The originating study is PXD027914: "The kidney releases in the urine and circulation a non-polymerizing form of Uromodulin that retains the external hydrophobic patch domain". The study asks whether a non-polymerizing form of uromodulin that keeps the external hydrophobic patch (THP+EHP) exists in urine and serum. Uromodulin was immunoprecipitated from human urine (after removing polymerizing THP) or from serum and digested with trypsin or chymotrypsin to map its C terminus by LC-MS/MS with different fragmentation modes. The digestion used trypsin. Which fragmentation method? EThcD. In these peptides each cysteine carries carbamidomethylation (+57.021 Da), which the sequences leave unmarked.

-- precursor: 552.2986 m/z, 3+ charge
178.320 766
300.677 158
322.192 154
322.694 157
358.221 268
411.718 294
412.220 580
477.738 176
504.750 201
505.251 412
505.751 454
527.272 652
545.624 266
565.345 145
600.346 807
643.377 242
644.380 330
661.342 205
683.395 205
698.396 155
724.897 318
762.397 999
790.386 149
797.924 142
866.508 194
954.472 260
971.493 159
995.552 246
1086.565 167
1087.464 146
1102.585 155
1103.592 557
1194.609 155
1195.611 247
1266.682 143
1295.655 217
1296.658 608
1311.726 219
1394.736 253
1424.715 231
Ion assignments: 661.342: z6; 790.386: z7 +E; 565.345: c5; 866.508: c8 +SIT; 995.552: c9 +E; 762.397: y14-H2O++
Best candidate: LSIHPSITEQPAYAK
Conf.: possible